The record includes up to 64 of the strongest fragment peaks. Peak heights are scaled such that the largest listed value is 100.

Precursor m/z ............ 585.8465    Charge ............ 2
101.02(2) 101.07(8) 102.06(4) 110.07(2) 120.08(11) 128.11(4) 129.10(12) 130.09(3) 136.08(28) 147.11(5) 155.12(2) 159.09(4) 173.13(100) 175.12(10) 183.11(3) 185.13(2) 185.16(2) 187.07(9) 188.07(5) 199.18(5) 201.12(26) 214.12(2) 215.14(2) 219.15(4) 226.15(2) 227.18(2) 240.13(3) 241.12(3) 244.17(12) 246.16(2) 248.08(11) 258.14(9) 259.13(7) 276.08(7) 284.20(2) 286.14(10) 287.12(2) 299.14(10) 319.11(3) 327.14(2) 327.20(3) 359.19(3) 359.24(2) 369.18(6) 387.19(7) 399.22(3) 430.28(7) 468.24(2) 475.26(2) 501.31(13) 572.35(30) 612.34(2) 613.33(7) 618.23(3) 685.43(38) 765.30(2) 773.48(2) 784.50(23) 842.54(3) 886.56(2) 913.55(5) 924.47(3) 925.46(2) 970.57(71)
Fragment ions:
- y(1) +R, 175.12
- y(2) +A, 246.16
- y(3) +L, 359.24
- y(4) +A, 430.28
- y(5) +A, 501.31
- y(6) +A, 572.35
- y(7) +L, 685.43
- y(8) +V, 784.50
- y(9) +E, 913.55
- y(10) +G, 970.57
- b(2) +TV, 201.12
- b(3) +G, 258.14
- b(4) +E, 387.19
- b(2)-18, 183.11
- b(3)-18, 240.13
- b(4)-18, 369.18
- b(5)-18, 468.24
- a(2), 173.13
- a(4), 359.19
- internal LA, 185.13
- internal GE, 187.07
- internal AAA, 214.12
- internal VLA, 284.20
- internal VGE, 286.14
- internal LAAA, 327.20
- internal GEVL, 399.22
- imm(E), 102.06
Best match: TVGEVLAAALAR (0.99)
Mods: none; Molecular formula: C51H91N15O16; Theoretical neutral mass: 1169.6768 Da; Precursor mass error: +1.4 ppm; Explained intensity: 68%; Cleavages seen: 10 of 11; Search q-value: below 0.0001

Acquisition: The material is from Drosophila melanogaster. Proteolysis was carried out with trypsin. The mass spectrometer used was Q Exactive, with HCD as the fragmentation method.